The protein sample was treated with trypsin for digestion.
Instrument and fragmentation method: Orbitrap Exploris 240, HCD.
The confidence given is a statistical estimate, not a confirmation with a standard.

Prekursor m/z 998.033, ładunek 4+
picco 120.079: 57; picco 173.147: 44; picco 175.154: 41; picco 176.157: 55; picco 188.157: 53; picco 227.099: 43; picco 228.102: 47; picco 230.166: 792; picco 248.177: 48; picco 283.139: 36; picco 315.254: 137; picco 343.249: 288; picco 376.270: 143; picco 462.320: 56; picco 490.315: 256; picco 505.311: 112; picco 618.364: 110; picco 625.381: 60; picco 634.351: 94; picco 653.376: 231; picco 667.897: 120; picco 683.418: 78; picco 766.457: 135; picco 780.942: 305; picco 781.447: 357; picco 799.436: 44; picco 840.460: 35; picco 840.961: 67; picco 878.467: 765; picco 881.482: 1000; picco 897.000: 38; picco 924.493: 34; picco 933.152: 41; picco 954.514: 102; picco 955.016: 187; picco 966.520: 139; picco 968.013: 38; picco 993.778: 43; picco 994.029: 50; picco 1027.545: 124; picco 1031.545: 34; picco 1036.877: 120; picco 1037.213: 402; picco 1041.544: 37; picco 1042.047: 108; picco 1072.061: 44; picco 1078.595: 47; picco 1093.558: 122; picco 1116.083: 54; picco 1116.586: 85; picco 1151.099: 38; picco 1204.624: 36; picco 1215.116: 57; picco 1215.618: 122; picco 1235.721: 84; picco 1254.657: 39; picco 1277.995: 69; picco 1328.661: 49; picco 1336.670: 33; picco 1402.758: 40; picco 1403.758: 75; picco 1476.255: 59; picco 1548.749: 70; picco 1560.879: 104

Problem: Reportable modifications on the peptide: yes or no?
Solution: Yes - a TMT 6/10/11-plex tag on the N-terminus, a TMT 6/10/11-plex tag on K10, a TMT 6/10/11-plex tag on K21 and a TMT 6/10/11-plex tag on K26.

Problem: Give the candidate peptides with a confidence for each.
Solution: [TMT6plex]-LFYLDPDTQK[TMT6plex]LDFSSAEPEVK[TMT6plex]PFEEK[TMT6plex], 99%

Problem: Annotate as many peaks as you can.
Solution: {"y(1)": 376.27, "y(2)": 505.31, "y(3)": 634.35, "y(5)": 878.47, "y(6)": 1235.72, "y(6)++": 618.36, "y(7)++": 667.90, "y(9)": 1560.88, "y(9)++": 780.94, "y(12)++": 924.49, "y(13)++": 968.01, "y(14)++": 1041.54, "y(21)+++": 1036.88, "b(1)": 343.25, "b(2)": 490.32, "b(3)": 653.38, "b(4)": 766.46, "b(5)": 881.48, "b(7)": 1093.56, "b(10)++": 840.46, "b(11)++": 897.00, "b(12)++": 954.51, "b(17)++": 1215.12, "a(1)": 315.25, "a(2)": 462.32, "a(3)": 625.38, "prec-NH3++++": 993.78, "internal-EP": 227.10, "internal-PEVK[TMT6plex]": 683.42, "internal-PDTQK[TMT6plex]": 799.44, "immonium F": 120.08, "intact tag": 230.17, "y(9)++ isotope": 781.45, "b(10)++ isotope": 840.96, "b(12)++ isotope": 955.02, "prec-NH3++++ isotope": 994.03, "y(21)+++ isotope": 1037.21, "b(17)++ isotope": 1215.62}

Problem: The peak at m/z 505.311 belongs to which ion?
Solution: m/z 505.311 represents y(2), namely the last 2 residues (EK), charge 1+.

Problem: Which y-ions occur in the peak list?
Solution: y1, y2, y3, y5, y6, y7, y9, y12, y13, y14 and y21.

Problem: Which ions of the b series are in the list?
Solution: b1, b2, b3, b4, b5, b7, b10, b11, b12 and b17.